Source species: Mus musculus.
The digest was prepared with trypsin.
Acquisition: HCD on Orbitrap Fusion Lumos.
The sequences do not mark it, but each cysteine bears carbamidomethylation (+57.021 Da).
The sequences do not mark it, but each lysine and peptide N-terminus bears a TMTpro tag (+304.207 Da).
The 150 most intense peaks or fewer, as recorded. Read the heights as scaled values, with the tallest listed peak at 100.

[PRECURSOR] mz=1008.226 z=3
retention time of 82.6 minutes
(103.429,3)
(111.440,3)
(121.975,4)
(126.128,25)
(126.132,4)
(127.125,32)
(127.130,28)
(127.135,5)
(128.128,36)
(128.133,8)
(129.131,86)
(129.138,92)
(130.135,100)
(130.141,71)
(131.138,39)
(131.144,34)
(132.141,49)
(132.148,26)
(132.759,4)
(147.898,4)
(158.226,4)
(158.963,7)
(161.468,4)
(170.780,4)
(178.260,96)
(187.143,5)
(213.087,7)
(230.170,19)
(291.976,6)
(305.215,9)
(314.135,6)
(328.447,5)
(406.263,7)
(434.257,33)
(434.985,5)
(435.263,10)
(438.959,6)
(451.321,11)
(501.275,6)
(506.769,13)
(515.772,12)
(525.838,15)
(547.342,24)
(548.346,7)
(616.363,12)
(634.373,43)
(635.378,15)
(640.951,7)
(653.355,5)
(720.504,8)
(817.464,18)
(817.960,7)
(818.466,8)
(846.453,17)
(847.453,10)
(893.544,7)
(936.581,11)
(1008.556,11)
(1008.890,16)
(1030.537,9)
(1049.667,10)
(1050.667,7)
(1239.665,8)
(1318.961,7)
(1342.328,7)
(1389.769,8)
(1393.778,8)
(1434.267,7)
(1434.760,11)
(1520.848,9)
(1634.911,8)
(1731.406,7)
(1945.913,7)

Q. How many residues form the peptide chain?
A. 21 residues.

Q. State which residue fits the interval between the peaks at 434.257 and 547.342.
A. Here the gap is 113.085, a match for leucine or isoleucine (L/I) with its residue mass of 113.084.

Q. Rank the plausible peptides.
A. EISPDTTLLDLQNNDISELRK
Estimated confidence: almost certain

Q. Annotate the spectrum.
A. 126.128 [reporter], 126.132 [reporter], 127.125 [reporter], 127.130 [reporter], 127.135 [reporter], 128.128 [reporter], 128.133 [reporter], 129.131 [reporter], 129.138 [reporter], 130.135 [reporter], 130.141 [reporter], 131.138 [reporter], 131.144 [reporter], 132.141 [reporter], 132.148 [reporter], 213.087 [int PD], 305.215 [tag ion], 314.135 [int PDT], 406.263 [a1], 434.257 [b1], 435.263 [b1 13C], 451.321 [y1], 547.342 [b2], 548.346 [b2 13C], 616.363 [b3-18], 634.373 [b3], 635.378 [b3 13C], 720.504 [y3], 817.464 [y11(2+)], 817.960 [y11(2+) 13C], 818.466 [y11(2+) 13C2], 846.453 [b5], 847.453 [b5 13C], 936.581 [y5], 1030.537 [b7-18], 1049.667 [y6], 1050.667 [y6 13C], 1520.848 [y10]

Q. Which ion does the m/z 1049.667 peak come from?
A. The ion y6 accounts for m/z 1049.667: the last 6 residues (ISELRK), charge 1+.

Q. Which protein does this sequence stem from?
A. Biglycan (Bgn, P28653), residues 88 to 108.

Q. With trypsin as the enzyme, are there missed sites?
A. Missed cleavages: 1; C-terminal to R20.